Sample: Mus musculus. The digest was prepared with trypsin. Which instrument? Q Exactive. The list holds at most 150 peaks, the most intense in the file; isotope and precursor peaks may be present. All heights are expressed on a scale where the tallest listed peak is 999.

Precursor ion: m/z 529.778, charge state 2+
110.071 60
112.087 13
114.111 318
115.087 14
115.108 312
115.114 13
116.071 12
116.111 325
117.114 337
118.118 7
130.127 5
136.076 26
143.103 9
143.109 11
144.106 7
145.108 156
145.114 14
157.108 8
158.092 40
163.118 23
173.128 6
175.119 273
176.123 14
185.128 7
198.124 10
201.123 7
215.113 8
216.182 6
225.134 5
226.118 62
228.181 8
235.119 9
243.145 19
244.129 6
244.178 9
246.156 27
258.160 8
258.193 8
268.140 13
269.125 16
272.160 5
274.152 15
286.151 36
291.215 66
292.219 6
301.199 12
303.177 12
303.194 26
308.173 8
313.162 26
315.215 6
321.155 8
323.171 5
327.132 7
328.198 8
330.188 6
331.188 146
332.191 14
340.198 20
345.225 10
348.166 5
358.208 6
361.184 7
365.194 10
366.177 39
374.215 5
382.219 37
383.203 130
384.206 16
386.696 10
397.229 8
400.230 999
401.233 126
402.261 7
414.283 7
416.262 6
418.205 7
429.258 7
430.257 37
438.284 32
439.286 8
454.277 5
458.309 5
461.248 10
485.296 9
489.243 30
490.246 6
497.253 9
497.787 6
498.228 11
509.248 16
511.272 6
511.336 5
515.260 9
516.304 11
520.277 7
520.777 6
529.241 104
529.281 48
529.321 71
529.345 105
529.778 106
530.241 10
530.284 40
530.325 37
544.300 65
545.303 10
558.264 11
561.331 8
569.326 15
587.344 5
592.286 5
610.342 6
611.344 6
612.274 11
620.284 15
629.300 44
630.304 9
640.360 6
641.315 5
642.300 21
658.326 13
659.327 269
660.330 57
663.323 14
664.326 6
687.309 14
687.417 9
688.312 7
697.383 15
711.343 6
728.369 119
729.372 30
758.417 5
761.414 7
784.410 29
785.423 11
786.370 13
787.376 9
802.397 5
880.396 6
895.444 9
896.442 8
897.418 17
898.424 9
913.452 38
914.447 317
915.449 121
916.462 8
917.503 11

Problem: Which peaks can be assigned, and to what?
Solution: 175.12 y1, 303.18 y2, 400.23 y3, 515.26 y4, 629.30 y5, 728.37 y6, 331.19 b1, 430.26 b2, 544.30 b3, 659.33 b4, 157.11 y1-H2O, 158.09 y1-NH3, 286.15 y2-NH3, 382.22 y3-H2O, 383.20 y3-NH3, 498.23 y4-NH3, 612.27 y5-NH3, 711.34 y6-NH3, 641.32 b4-H2O, 642.30 b4-NH3, 303.19 a1, 402.26 a2, 516.30 a3, 529.78 precursor 2+, 198.12 int(PQ-CO), 226.12 int(PQ), 327.13 int(NDP), 112.09 imm R-NH3, 145.11 whole tag, 114.11 reporter, 115.11 reporter, 115.11 reporter, 116.11 reporter, 117.11 reporter, 118.12 reporter isotope, 176.12 y1 isotope, 332.19 b1 isotope, 384.21 y3-NH3 isotope, 401.23 y3 isotope, 530.28 precursor 2+ isotope, 545.30 b3 isotope, 630.30 y5 isotope, 660.33 b4 isotope, 729.37 y6 isotope

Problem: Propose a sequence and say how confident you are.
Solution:
* [+144.1021]-WVNDPQR (99%)